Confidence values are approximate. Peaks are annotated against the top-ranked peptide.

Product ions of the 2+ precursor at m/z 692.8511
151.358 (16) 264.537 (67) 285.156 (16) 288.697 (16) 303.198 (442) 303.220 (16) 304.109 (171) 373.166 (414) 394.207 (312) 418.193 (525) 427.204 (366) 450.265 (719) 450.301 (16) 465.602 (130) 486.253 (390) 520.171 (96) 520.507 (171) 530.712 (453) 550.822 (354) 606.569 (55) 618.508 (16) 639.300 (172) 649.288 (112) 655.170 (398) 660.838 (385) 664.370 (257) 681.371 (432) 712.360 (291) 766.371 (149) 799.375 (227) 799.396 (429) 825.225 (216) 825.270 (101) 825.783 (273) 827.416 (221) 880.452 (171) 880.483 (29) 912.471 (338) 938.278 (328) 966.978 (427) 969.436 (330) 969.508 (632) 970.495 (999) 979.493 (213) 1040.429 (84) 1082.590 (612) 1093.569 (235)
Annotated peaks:
450.265 y4
969.508 y9
1082.590 y10
303.198 y3
799.396 y7
373.166 internal GLSD
912.471 y8
394.207 internal FFV
712.360 y6
Call: NGMIGLSDFFVGK (prob. 0.99)
PTMs: none
Elemental formula: C63H97N15O18S
Matched intensity: 33%
Cleavages seen: 7 of 12
Protein: Ropporin-1-like protein (Ropn1l, Q9EQ00)
Organism: Mus musculus

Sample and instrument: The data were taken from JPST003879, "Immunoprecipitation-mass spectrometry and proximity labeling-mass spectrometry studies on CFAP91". The sample derives from Mus musculus. The digest was prepared with trypsin.